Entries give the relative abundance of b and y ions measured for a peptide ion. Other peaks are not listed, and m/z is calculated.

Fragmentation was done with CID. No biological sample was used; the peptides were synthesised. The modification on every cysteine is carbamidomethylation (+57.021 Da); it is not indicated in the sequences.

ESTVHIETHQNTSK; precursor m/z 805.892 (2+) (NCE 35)
944.443,999 y8
597.797,699 y10 2+
1057.527,699 y9
1194.586,549 y10
667.341,450 b6
714.353,450 y6
741.371,350 y13 2+
554.257,250 b5
732.839,250 b13 2+
815.401,250 y7
577.294,200 y5
647.331,200 y11 2+
449.235,150 y4
689.323,150 b12 2+
1162.549,150 b10
697.855,100 y12 2+
897.431,100 b8
1034.490,100 b9
335.193,50 y3
638.799,50 b11 2+
1276.592,50 b11

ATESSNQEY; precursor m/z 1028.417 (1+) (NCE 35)
847.343,999 b8
718.300,410 b7
727.289,230 y6
856.332,180 y7
640.257,140 y5
590.242,100 b6
553.225,90 y4
439.182,60 y3
957.380,50 y8
389.167,20 b4
476.199,20 b5

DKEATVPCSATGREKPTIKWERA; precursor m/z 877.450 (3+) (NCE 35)
994.013,999 y17 2+
1129.589,320 y20 2+
1194.110,300 y21 2+
1094.071,210 y19 2+
1043.547,160 y18 2+
644.325,80 b6
865.471,50 y15 2+
1000.557,50 y8
815.896,30 b15 2+
373.172,20 b3
444.209,20 b4
786.436,20 y13 2+
802.457,20 y6
821.955,20 y14 2+
971.489,20 b18 2+
1035.536,20 b19 2+
1128.652,20 y9
1193.097,20 b21 2+
545.257,10 b5
561.278,10 y4
564.830,10 y9 2+
689.373,10 y5
735.912,10 y12 2+

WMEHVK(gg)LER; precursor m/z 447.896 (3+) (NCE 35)
584.229,999 b4
578.301,559 y8 2+
512.780,509 y7 2+
417.246,380 y3
379.730,150 y5 2+
330.195,90 y4 2+
304.162,70 y2
318.127,70 b2
659.383,70 y4
175.119,60 y1
683.297,40 b5
758.452,30 y5
463.221,20 b6 2+
519.763,20 b7 2+
209.126,10 y3 2+
342.152,10 b5 2+

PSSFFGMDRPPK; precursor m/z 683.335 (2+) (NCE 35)
800.408,999 y7
497.319,909 y4
947.477,699 y8
869.350,659 b8
1025.451,410 b9
634.808,330 y11 2+
612.346,320 y5
591.292,290 y10 2+
341.218,270 y3
743.387,170 y6
1094.545,160 y9
1181.577,150 y10
547.776,140 y9 2+
566.261,140 b5
400.708,110 y7 2+
419.193,110 b4
610.282,100 b11 2+
272.124,80 b3
474.242,80 y8 2+
1268.609,80 y11
754.323,60 b7
1219.556,60 b11
244.166,50 y2
561.755,40 b10 2+
623.282,40 b6
1122.504,40 b10
513.229,20 b9 2+
372.197,10 y6 2+

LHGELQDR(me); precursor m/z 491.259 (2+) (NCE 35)
731.368,999 y6
434.717,529 y7 2+
251.150,519 b2
545.304,90 y4
793.384,80 b7
189.135,60 y1
308.172,50 b3
432.220,50 y3
674.347,50 y5
437.214,40 b4
397.196,30 b7 2+
550.298,30 b5
304.162,20 y2
678.357,20 b6
339.682,10 b6 2+

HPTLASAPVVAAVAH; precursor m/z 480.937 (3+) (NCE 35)
382.227,999 y8 2+
522.795,659 b11 2+
678.357,539 b7
388.208,460 b8 2+
397.219,410 y4
468.257,390 y5
567.325,350 y6
437.743,300 b9 2+
558.314,300 b12 2+
763.446,210 y8
487.277,200 b10 2+
874.478,190 b9
326.182,150 y3
284.166,130 y6 2+
461.261,120 y10 2+
607.320,120 b6
339.682,90 b7 2+
666.393,70 y7
417.745,60 y9 2+
643.367,60 b14 2+
156.077,50 y1
227.114,40 y2
235.119,30 b2
520.288,30 b5
168.587,20 b3 2+
449.251,20 b4

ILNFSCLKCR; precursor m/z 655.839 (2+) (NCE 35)
542.755,999 y8 2+
599.297,484 y9 2+
823.391,484 y6
1084.503,333 y8
970.460,272 y7
736.359,182 y5
335.150,121 y2
341.218,121 b3
368.683,121 y5 2+
463.245,121 y3
485.733,121 y7 2+
576.329,121 y4
227.175,61 b2
412.199,61 y6 2+
488.287,61 b4
568.783,61 b9 2+
848.433,30 b7
1136.559,30 b9

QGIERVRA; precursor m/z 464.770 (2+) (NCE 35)
420.246,999 b7 2+
251.166,285 y4 2+
501.326,285 y4
345.224,143 y3